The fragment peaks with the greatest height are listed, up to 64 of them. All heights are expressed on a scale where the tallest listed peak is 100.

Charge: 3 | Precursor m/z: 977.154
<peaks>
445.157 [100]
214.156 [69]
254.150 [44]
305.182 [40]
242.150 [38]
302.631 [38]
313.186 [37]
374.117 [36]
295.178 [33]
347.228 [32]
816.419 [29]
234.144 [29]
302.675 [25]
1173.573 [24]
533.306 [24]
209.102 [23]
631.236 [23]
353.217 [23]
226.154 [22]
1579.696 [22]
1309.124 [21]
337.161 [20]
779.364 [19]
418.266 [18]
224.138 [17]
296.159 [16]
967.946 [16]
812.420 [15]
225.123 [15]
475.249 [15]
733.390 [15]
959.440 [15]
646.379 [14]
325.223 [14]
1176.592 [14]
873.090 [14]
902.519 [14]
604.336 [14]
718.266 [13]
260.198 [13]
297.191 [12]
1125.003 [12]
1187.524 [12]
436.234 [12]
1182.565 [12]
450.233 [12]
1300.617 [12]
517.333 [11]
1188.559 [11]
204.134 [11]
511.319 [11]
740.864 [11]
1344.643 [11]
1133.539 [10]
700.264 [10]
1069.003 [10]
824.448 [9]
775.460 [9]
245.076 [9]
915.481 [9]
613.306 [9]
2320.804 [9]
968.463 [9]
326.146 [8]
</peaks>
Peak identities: y2 = 234.144, y3 = 305.182, y4 = 418.266, y5 = 517.333, y6 = 646.379, y9 = 902.519, y11 = 1176.592, y14 = 1579.696, y19^2+ = 1069.003, y21^2+ = 1182.565, y24^2+ = 1309.124, y24^3+ = 873.090, y25^2+ = 1344.643, b2 = 242.150, b3 = 313.186, y21-H2O^2+ = 1173.573, y24-NH3^2+ = 1300.617, b2-H2O = 224.138, b2-NH3 = 225.123, b3-H2O = 295.178, b3-NH3 = 296.159, b5-NH3 = 450.233, b8-H2O = 775.460, b21-H2O^2+ = 1133.539, a2 = 214.156, PGV internal = 254.150, PGVV internal = 353.217
Interpretation: QIAPGVVQQSQTIC(+57.02)NEC(+57.02)NGAKEVIASK
Estimated probability: 0.90
Could also be: none in contention
Mods: carbamidomethylation on C14 and carbamidomethylation on C17
Calculated mass: 2928.4433 Da
Explained intensity: 46%
Cleavages seen: 12 of 26
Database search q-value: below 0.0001
Source protein: DnaJ subfamily A (EmuJ_000101800, A0A087VYQ3)
Position in protein: 166-192
Organism: Echinococcus multilocularis
Measured neutral mass: 2928.440 Da

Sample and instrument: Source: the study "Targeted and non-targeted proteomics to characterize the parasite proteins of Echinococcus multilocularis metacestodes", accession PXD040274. Source organism: Echinococcus multilocularis. The peptides result from digestion with trypsin. Fragmentation used: HCD.